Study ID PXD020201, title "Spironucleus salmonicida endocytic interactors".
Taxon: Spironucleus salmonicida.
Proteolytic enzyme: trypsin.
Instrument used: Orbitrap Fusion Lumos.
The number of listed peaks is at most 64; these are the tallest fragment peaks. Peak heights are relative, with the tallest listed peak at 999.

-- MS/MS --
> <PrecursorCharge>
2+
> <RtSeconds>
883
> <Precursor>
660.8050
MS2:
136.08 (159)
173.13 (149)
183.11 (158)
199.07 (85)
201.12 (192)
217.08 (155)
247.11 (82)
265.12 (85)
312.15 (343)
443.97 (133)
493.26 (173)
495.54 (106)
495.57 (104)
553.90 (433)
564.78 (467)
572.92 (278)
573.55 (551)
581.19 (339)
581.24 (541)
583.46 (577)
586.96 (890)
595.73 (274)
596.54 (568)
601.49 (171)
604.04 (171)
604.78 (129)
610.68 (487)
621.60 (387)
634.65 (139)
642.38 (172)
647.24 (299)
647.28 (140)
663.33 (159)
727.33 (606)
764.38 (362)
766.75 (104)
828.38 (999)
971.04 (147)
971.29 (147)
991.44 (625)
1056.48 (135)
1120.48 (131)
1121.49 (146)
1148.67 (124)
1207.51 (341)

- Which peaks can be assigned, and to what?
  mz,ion
828.38,y8
991.44,y9
727.33,y7
764.38,y8-CH4SO
312.15,b3-H2O
1207.51,y11
201.12,b2
493.26,y5
136.08,imm Y
663.33,y7-CH4SO
183.11,b2-H2O
173.13,a2
1121.49,y10+i
1056.48,y10-CH4SO
1120.48,y10

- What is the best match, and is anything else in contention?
  LSEYTSM(ox)SSTAK
Confidence: 0.99

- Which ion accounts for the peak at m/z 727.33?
  The ion y7 accounts for m/z 727.33: the last 7 residues (SMSSTAK), charge 1+.

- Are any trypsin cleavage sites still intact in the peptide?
  None.

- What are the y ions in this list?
  y5, y7, y8, y9, y10 and y11.